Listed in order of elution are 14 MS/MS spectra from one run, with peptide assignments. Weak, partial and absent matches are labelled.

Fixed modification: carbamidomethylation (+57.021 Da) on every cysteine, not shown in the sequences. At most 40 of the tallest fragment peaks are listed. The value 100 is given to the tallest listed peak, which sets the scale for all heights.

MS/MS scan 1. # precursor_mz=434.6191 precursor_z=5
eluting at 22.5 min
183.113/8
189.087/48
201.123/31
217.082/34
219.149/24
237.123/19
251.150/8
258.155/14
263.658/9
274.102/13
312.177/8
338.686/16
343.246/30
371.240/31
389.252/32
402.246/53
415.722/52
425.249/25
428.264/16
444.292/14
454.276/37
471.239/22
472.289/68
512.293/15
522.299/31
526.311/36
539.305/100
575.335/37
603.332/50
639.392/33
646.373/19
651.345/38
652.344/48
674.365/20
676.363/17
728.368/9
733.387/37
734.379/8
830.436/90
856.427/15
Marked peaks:
mz,ion
402.246,y3 +QVR
539.305,y4 +H
676.363,y5 +H
338.686,y5^2
733.387,y6 +G
830.436,y7 +P
415.722,y7^2
258.155,b2 +RT
371.240,b3 +I
472.289,b4 +T
603.332,b5 +M
674.365,b6 +A
471.239,y8-17^2
454.276,b4-18
343.246,a3
444.292,a4
575.335,a5
646.373,a6
189.087,int TN(deam)-28
217.082,int TN(deam)
274.102,int TN(deam)G
Best hit: RTITMATN(deam)GTYQPGHHQVR
Match confidence: fairly high, 85%
Share of listed intensity explained: 66% | Bond coverage: 10 of 18 | Measured neutral mass: 2168.059 Da | Residues the ladder does not order: R1-T2, T7-Q12, Q17-R19

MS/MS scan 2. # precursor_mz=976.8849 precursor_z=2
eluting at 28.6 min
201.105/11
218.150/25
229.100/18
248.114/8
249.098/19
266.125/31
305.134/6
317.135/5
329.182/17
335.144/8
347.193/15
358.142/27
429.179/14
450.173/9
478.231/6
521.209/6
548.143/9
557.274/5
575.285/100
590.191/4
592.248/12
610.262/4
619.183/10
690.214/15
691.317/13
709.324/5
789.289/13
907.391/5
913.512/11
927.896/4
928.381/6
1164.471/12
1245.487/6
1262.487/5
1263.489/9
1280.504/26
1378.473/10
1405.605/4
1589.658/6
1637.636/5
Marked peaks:
mz,ion
218.150,y2 +AK
347.193,y3 +E
478.231,y4 +M
575.285,y5 +P
1164.471,y10
1405.605,y13 +AAV
266.125,b2 +HQ
548.143,b4 +S(ph)D
619.183,b5 +A
690.214,b6 +A
789.289,b7 +V
1378.473,b12
329.182,y3-18
557.274,y5-18
1589.658,y15-98
248.114,b2-18
249.098,b2-17
335.144,b3-98
450.173,b4-98
521.209,b5-98
592.248,b6-98
691.317,b7-98
907.391,b9-98
1280.504,b12-98
1637.636,b15-98
927.896,parent-98^2
201.105,int PM-28
229.100,int PM
358.142,int PME
429.179,int PMEA
Best hit: HQS(ph)DAAVSEEEDPMEAK
Match confidence: high, 99%
Share of listed intensity explained: 88% | Bond coverage: 9 of 16 | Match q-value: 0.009 | Measured neutral mass: 1951.755 Da | Residues the ladder does not order: H1-Q2, S3-D4, S8-D12, A16-K17

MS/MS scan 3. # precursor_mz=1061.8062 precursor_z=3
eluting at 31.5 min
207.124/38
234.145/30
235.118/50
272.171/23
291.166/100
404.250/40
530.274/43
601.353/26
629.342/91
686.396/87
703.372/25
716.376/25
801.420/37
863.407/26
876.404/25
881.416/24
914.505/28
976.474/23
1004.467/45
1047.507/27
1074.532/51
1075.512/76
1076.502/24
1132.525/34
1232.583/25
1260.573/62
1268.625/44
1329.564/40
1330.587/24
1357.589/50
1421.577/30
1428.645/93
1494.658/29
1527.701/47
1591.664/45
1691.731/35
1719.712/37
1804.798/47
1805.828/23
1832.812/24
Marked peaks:
mz,ion
686.396,y6
801.420,y7 +D
914.505,y8 +L
1074.532,y9 +C
1268.625,y11 +GH
1428.645,y12 +C
1527.701,y13 +V
881.416,y15^2 +PH
1421.577,b11
Best hit: TREM(ox)IENCENQPHVCGHCLDVNVQAR isolated at M+1
Match confidence: fairly high, 90%
Share of listed intensity explained: 27% | Bond coverage: 8 of 25 | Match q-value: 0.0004 | Measured neutral mass: 3182.397 Da (M+1 peak) | Residues the ladder does not order: T1-Q11, P12-H13, G16-H17, V21-R26

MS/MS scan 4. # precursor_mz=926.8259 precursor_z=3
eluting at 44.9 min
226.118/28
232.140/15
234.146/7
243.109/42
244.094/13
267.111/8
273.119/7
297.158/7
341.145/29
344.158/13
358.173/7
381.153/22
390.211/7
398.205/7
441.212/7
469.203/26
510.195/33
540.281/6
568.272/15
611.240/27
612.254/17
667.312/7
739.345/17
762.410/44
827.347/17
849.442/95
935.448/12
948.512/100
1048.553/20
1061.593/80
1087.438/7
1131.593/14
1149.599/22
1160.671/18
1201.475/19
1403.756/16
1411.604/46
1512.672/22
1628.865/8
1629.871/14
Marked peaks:
mz,ion
390.211,y4
762.410,y8
849.442,y9 +S
948.512,y10 +V
1061.593,y11 +I
1160.671,y12 +V
1403.756,y14 +DQ
1628.865,y16 +PQ
244.094,b2 +DQ
381.153,b3 +H
510.195,b4 +E
611.240,b5 +T
739.345,b6 +K
935.448,b8 +PV
1048.553,b9 +I
1149.599,b10 +T
1131.593,b10-18
226.118,int PQ
267.111,int HE
341.145,int PQD
469.203,int PQDQ
568.272,int PQDQV
1629.871,y16 isotope
Best hit: DQHETKPVITPQDQVIVSGTTIGASR isolated at M+1
Match confidence: high, 99%
Share of listed intensity explained: 72% | Bond coverage: 15 of 25 | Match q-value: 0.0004 | Measured neutral mass: 2777.456 Da (M+1 peak) | Residues the ladder does not order: D1-Q2, P7-V8, P11-Q12, D13-Q14, G19-I22, G23-R26

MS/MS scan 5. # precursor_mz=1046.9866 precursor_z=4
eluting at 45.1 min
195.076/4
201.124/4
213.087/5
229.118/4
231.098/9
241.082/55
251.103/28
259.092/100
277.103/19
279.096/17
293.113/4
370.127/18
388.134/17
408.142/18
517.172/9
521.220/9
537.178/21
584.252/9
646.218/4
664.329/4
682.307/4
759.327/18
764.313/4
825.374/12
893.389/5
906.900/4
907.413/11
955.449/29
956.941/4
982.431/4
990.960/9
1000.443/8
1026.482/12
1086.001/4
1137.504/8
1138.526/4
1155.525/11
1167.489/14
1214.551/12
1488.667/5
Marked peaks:
mz,ion
521.220,y5
759.327,y7 +TH
955.449,y9 +PV
1026.482,y10 +A
1155.525,y11 +E
1167.489,b10
584.252,b10^2
682.307,b12^2 +PV
825.374,b15^2 +TQG
906.900,b16^2 +Y
1214.551,b23^2
1137.504,y11-18
990.960,b18-18^2
Best hit: GCNLEHRDGQPVTQGYVSVASGDLEGTTVEAPVTHDSDGK isolated at M+2
Match confidence: fairly high, 90%
Share of listed intensity explained: 28% | Bond coverage: 10 of 39 | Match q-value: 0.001 | Measured neutral mass: 4183.917 Da (M+2 peak) | Residues the ladder does not order: G1-Q10, P11-V12, T13-G15, V17-D23, L24-V29, P32-V33, T34-H35, D36-K40

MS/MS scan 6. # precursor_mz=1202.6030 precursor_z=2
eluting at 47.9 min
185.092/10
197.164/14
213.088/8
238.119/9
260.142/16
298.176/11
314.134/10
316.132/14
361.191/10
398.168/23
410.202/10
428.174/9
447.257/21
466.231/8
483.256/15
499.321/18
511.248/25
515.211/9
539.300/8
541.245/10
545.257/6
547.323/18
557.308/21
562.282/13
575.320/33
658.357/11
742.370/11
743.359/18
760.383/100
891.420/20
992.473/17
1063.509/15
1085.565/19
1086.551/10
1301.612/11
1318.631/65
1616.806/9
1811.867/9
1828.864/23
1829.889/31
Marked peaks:
mz,ion
447.257,y4
562.282,y5 +D
760.383,y7 +PT
891.420,y8 +M
992.473,y9 +T
1063.509,y10 +A
1318.631,y13 +PSA
1616.806,y16 +ANL
1828.864,y18 +PD
260.142,b2 +KM
361.191,b3 +T
575.320,b5 +TL
1085.565,b10
545.257,y5-17
742.370,y7-18
743.359,y7-17
1301.612,y13-17
1811.867,y18-17
557.308,b5-18
547.323,a5
185.092,int PS
213.088,int PD
298.176,int LPS
314.134,int PTD
398.168,int PDAN
428.174,int PTDN
511.248,int PDANL
515.211,int PTDNS
Best hit: KMTTLPDANLPSAATMPTDNSVK isolated at M+1
Match confidence: high, 99%
Share of listed intensity explained: 78% | Bond coverage: 11 of 22 | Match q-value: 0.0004 | Measured neutral mass: 2403.191 Da (M+1 peak) | Residues the ladder does not order: K1-M2, T4-L5, P6-D7, A8-L10, P11-A13, P17-T18, N20-K23

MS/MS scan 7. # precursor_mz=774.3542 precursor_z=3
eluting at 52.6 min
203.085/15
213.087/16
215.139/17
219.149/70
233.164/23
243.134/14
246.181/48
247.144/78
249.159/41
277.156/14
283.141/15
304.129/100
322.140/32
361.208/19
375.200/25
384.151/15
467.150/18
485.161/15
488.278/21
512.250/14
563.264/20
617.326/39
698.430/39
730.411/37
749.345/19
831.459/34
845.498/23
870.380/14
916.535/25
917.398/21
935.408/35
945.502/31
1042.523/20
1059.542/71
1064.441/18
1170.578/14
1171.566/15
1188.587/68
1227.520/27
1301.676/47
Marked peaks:
mz,ion
246.181,y2 +VK
361.208,y3 +D
563.264,y5 +SD
749.345,y6 +W
935.408,y8 +GE
1064.441,y9 +E
1227.520,y10 +Y
322.140,b3 +GTY
917.398,y8-18
304.129,b3-18
870.380,b15-18^2
384.151,int PN(deam)GN
Best hit: GTYIFPN(deam)GNKYEGEWSDDVK isolated at M+1
Match confidence: medium, 70%
Alternatives: GTYIFPNGN(deam)KYEGEWSDDVK isolated at M+1, very low, 15%
Measured neutral mass: 2320.041 Da (M+1 peak)

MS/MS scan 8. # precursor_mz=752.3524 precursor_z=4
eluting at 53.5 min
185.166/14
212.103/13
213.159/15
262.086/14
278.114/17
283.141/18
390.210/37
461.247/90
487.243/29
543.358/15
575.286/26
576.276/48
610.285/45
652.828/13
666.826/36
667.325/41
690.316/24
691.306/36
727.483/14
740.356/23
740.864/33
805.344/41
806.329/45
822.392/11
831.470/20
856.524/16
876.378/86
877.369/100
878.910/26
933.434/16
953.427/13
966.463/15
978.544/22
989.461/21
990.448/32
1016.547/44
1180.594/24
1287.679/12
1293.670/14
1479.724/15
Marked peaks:
mz,ion
390.210,y4
461.247,y5 +A
576.276,y6 +N(deam)
691.306,y7 +D
806.329,y8 +D
877.369,y9 +A
990.448,y10 +L
487.243,b4
933.434,b8
610.285,b11^2 +TAN
666.826,b12^2 +L
1479.724,b13 +F
740.356,b13^2
878.910,b16^2 +YGG
262.086,int GGM(ox)
278.114,int YGG
667.325,b12^2 isotope
740.864,b13^2 isotope
Best hit: GLCRPPHDTANLFYGGM(ox)LLADDN(deam)AGSAR
Match confidence: medium, 80%
Alternatives: GLCRPPHDTANLFYGGM(ox)LLADDNAGSAR isolated at M+1, very low, 5%
A deamidated peptide is hard to tell from a heavier isotope of the unmodified one.
Measured neutral mass: 3005.380 Da

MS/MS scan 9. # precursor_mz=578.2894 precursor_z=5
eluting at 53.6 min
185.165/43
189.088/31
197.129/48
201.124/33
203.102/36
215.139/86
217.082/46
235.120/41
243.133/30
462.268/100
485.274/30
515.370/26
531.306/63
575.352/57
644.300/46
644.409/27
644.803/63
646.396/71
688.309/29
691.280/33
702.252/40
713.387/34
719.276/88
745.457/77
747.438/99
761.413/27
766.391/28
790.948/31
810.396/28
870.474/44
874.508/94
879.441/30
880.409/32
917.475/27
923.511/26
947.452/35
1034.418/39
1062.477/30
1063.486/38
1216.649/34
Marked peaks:
mz,ion
462.268,y4
575.352,y5 +I
646.396,y6 +A
747.438,y7 +T
870.474,y15^2
766.391,y20^3
719.276,b6
1034.418,b9 +VSE
702.252,b6-17
691.280,a6
Best hit: CGTRDEVSELCDTLRPHITAISVTR isolated at M+1
Match confidence: fairly high, 90%
Share of listed intensity explained: 33% | Bond coverage: 8 of 24 | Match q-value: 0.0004 | Measured neutral mass: 2886.411 Da (M+1 peak) | Residues the ladder does not order: C1-D5, V7-E9, C11-I18, S22-R25

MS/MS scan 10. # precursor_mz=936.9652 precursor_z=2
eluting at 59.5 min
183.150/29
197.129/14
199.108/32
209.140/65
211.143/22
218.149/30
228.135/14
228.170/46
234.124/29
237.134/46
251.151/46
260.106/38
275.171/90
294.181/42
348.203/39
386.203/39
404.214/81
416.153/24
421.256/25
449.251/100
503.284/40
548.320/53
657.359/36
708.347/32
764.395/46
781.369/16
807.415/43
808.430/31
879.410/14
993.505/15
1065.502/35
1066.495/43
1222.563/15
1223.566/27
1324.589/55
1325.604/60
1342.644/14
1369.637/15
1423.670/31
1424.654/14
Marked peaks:
mz,ion
218.149,y2 +AK
275.171,y3 +G
404.214,y4 +E
503.284,y5 +V
764.395,y7 +NF
879.410,y8 +D
1065.502,y9 +W
1324.589,y11 +CV
1423.670,y12 +V
199.108,b2 +TP
449.251,b4 +LH
548.320,b5 +V
708.347,b6 +C
807.415,b7 +V
993.505,b8 +W
1222.563,b10 +DN
1369.637,b11 +F
386.203,y4-18
294.181,b3-18
421.256,a4
183.150,int PL-28
209.140,int HV-28
211.143,int PL
237.134,int HV
251.151,int LH
260.106,int VC
348.203,int PLH
416.153,int WDN
1223.566,b10 isotope
Best hit: TPLHVCVWDNFVEGAK isolated at M+1
Match confidence: high, 99%
Share of listed intensity explained: 79% | Bond coverage: 12 of 15 | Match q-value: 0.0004 | Measured neutral mass: 1871.916 Da (M+1 peak) | Residues the ladder does not order: T1-P2, L3-H4, A15-K16

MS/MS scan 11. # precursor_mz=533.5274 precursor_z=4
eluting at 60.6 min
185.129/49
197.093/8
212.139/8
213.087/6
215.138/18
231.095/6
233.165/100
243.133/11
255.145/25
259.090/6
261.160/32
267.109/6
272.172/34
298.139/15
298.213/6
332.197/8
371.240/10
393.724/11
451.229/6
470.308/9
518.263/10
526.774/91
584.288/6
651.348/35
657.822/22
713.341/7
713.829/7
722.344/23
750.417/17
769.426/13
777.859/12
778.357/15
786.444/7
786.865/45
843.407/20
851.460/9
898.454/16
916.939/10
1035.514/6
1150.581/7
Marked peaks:
mz,ion
272.172,y2 +PR
371.240,y3 +V
470.308,y4 +V
786.444,y6 +CR
393.724,y6^2
526.774,y8^2 +HE
584.288,y9^2 +D
657.822,y10^2 +F
722.344,y11^2 +E
786.865,y12^2 +E
843.407,y13^2 +I
916.939,y14^2 +F
185.129,b2 +LA
298.213,b3 +L
255.145,y2-17
898.454,y7-17
1035.514,y8-17
518.263,y8-17^2
713.341,y11-18^2
713.829,y11-17^2
777.859,y12-18^2
778.357,y12-17^2
215.138,int IE-28
233.165,int LF-28
243.133,int IE
261.160,int LF
267.109,int HE
332.197,int ALF
Best hit: LALFIEEFDHECRVVPR isolated at M+1
Match confidence: high, 99%
Share of listed intensity explained: 82% | Bond coverage: 12 of 16 | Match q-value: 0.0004 | Measured neutral mass: 2130.080 Da (M+1 peak) | Residues the ladder does not order: L1-A2, H10-E11, C12-R13, P16-R17

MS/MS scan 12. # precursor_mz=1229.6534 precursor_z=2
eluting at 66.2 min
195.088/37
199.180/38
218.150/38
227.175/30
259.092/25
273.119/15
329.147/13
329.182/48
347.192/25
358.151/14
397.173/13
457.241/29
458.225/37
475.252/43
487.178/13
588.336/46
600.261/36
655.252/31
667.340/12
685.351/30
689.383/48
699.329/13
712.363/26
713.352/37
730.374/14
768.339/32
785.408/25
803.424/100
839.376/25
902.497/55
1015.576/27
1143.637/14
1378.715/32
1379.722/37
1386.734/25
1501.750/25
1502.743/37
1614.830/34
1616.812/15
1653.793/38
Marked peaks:
mz,ion
218.150,y2 +AK
347.192,y3 +E
475.252,y4 +Q
588.336,y5 +L
689.383,y6 +T
803.424,y7 +N
902.497,y8 +V
1015.576,y9 +L
1143.637,y10 +Q
1386.734,y12 +NE
1501.750,y13 +D
1614.830,y14 +L
227.175,b2 +LL
730.374,b8
329.182,y3-18
457.241,y4-18
458.225,y4-17
785.408,y7-18
685.351,y12-17^2
712.363,b8-18
713.352,b8-17
199.180,a2
273.119,int TGN
329.147,int QEA
487.178,int DNEQ
1502.743,y13 isotope
Best hit: LLGSSTGNILDNEQLVNTLQEAK isolated at M+1
Match confidence: high, 99%
Share of listed intensity explained: 71% | Bond coverage: 14 of 22 | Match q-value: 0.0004 | Measured neutral mass: 2457.292 Da (M+1 peak) | Residues the ladder does not order: G3-N8, N12-E13, A22-K23

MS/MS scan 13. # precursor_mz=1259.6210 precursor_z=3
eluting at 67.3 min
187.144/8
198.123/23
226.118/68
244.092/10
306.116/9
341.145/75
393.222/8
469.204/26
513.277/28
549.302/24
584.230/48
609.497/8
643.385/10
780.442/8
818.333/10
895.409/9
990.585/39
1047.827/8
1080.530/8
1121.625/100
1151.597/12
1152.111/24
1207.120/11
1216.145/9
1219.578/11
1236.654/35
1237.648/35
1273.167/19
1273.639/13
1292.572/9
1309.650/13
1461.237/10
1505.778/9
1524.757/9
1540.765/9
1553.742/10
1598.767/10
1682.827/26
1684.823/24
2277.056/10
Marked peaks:
mz,ion
643.385,y5
780.442,y6 +H
990.585,y8 +PL
1121.625,y9 +M
1236.654,y10 +D
1682.827,y14
1151.597,y20^2
1216.145,y21^2 +Q(deam)
1273.639,y22^2 +D
1461.237,y25^2 +FLD
1207.120,y21-18^2
1553.742,y27-17^2
341.145,int PQD
469.204,int PQDQ
584.230,int PQDQD
1237.648,y10 isotope
Best hit: IAPQDQDSFLDDQ(deam)PGVRPIPSFDDMPLHQNLLR isolated at M+1
Match confidence: fairly high, 85%
Share of listed intensity explained: 56% | Bond coverage: 10 of 32 | Measured neutral mass: 3775.841 Da (M+1 peak) | Residues the ladder does not order: I1-S8, F9-D11, P14-I19, P20-D23, P26-L27, Q29-R33

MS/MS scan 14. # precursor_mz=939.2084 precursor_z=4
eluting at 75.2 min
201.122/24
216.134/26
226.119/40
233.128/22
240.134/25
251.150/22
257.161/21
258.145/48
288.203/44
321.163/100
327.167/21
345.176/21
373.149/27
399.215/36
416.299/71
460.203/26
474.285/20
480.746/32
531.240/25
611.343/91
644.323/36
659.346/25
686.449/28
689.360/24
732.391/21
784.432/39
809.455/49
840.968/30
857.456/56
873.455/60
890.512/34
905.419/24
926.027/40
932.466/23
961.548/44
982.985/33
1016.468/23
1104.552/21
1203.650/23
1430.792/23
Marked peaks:
mz,ion
689.360,y6
873.455,y8 +PS
905.419,y16^2
216.134,b2 +SK
345.176,b3 +E
460.203,b4 +D
531.240,b5 +A
644.323,b6 +I
1016.468,b9 +WGE
257.161,y2-18
258.145,y2-17
809.455,y8-64
327.167,b3-18
373.149,int WGE
Best hit: SKEDAIWGEISVEWANKPLDDMDLHPSPM(ox)AVQK isolated at M+1
Match confidence: medium, 80%
Alternatives: SKEDAIWGEISVEWANKPLDDM(ox)DLHPSPMAVQK isolated at M+1, very low, 5%
The peaks do not settle the modification site.
Measured neutral mass: 3752.804 Da (M+1 peak)

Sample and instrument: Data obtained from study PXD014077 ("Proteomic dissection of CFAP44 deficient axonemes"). The biological material was derived from Leishmania mexicana MHOM/GT/2001/U1103. Digestion protease: trypsin. Fragment spectra were generated by HCD and measured on Q Exactive.